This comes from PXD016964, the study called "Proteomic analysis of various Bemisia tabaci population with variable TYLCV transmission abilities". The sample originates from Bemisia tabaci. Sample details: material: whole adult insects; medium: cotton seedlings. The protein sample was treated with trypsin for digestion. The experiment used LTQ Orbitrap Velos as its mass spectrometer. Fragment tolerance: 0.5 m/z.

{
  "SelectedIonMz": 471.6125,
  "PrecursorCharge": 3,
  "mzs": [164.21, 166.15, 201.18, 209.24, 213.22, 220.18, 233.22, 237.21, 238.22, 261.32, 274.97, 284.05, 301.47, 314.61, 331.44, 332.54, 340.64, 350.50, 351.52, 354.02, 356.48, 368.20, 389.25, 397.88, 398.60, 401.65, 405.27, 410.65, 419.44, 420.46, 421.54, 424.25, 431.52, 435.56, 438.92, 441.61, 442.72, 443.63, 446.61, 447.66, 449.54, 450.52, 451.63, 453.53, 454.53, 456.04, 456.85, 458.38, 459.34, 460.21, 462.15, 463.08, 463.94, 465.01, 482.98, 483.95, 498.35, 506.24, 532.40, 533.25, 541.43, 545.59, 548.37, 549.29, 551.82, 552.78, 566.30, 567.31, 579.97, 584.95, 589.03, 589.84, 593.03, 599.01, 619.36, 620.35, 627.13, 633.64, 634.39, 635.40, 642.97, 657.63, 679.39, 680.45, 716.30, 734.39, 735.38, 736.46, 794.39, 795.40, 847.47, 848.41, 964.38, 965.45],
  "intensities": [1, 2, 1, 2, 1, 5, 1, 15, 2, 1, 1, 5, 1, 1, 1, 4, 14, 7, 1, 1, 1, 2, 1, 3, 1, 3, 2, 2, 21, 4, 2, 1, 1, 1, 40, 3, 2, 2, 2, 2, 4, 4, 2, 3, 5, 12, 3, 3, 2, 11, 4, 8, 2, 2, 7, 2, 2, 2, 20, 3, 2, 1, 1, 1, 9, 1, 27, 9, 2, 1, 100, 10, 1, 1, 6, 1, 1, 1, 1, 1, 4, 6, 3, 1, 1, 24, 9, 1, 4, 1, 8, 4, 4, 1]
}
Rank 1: VHLVGLDIFSGKK, 0.99
Elemental formula: C66H109N17O17 | Error: -2.2 ppm | Bonds covered: 8 of 12 | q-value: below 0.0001 | Protein: Eukaryotic translation initiation factor 5A (BEMITA_LOCUS852, A0A9P0A196) | Position in protein: 57-69 | Protein's organism: Bemisia tabaci | Neutral mass: 1411.816 Da | Stretches of unproven order: L3-V4, S10-K13
Assignments: 419.44 -> y4 | 566.30 -> y5 | 679.39 -> y6 | 340.64 -> y6^2 | 794.39 -> y7 | 397.88 -> y7^2 | 454.53 -> y8^2 | 482.98 -> y9^2 | 589.03 -> y11^2 | 657.63 -> y12^2 | 438.92 -> y12^3 | 237.21 -> b2 | 506.24 -> b5 | 619.36 -> b6 | 734.39 -> b7 | 847.47 -> b8 | 532.40 -> y10^2 or b10-18^2 | 420.46 -> y4 iso1 | 567.31 -> y5 iso1 | 620.35 -> b6 iso1 | 680.45 -> y6 iso1 | 735.38 -> b7 iso1 | 795.40 -> y7 iso1 | 848.41 -> b8 iso1